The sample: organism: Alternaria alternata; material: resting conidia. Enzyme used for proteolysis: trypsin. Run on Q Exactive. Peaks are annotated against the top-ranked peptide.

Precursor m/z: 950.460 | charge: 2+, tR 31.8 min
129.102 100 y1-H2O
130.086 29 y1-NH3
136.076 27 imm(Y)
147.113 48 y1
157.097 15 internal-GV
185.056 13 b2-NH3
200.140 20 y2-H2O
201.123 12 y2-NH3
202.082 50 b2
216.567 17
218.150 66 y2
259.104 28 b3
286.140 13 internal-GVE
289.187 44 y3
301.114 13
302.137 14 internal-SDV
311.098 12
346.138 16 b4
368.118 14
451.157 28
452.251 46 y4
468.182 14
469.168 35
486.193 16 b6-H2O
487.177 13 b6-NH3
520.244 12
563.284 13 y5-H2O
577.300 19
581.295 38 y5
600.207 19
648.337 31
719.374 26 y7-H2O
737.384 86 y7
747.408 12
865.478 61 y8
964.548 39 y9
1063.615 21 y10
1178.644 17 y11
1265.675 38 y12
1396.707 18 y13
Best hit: SNGSGTMSDVVKGVEYAAK
How sure: near certain
Modified residues: none | Elemental formula: C79H130N22O30S | Intensity explained: 80% | Cleavages seen: 15 of 18 | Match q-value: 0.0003 | Residues whose order the peaks leave open: S1-N2, G5-T6, G13-V14